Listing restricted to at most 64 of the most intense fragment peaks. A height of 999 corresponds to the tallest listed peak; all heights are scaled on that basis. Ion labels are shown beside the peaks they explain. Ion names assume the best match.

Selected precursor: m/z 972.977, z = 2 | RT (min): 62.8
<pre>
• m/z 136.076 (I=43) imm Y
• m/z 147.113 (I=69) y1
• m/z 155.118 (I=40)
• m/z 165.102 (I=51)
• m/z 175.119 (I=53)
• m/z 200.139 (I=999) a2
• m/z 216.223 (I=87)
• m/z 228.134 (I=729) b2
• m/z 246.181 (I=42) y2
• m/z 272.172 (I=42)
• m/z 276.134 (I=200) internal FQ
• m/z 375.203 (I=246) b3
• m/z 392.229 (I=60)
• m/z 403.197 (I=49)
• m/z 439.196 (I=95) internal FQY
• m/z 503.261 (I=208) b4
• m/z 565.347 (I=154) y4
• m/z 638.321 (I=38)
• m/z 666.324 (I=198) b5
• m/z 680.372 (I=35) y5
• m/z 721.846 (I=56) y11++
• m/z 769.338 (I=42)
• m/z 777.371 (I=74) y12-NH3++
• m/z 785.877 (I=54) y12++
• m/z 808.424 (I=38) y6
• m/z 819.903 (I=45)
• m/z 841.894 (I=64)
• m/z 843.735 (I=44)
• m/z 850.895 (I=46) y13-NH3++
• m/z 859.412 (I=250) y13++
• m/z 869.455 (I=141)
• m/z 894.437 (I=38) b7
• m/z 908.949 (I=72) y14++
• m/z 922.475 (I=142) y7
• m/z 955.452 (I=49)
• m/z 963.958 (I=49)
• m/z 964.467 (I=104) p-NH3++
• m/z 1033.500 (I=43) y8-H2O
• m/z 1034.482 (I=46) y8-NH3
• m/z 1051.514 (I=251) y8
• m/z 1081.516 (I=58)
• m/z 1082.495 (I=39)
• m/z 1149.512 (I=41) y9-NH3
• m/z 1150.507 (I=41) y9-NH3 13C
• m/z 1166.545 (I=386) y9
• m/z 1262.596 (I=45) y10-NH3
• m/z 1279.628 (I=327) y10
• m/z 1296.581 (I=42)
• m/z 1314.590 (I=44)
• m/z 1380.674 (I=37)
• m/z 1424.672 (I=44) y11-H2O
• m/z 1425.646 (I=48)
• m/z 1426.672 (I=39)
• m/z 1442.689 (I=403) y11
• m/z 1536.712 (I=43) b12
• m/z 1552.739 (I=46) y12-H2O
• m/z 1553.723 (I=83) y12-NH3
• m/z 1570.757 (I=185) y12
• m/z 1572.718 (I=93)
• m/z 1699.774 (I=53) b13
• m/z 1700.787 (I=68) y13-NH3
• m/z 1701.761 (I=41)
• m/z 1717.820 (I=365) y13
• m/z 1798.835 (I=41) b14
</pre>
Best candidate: [+57.0215]-AVFQYIDENQDRYVK (good)
Modified residues: carbamidomethylation on the N-terminus; From protein: Cytosolic non-specific dipeptidase (Cndp2, Q9D1A2); Position in protein: 6-20; Precursor neutral mass: 1943.939 Da

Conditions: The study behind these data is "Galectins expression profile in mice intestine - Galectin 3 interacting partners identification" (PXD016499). The sample was taken from Mus musculus. Conditions of this sample: strain: C57BL/6; material: jejunum enterocytes. Protein cleavage by trypsin. Frag. method: HCD.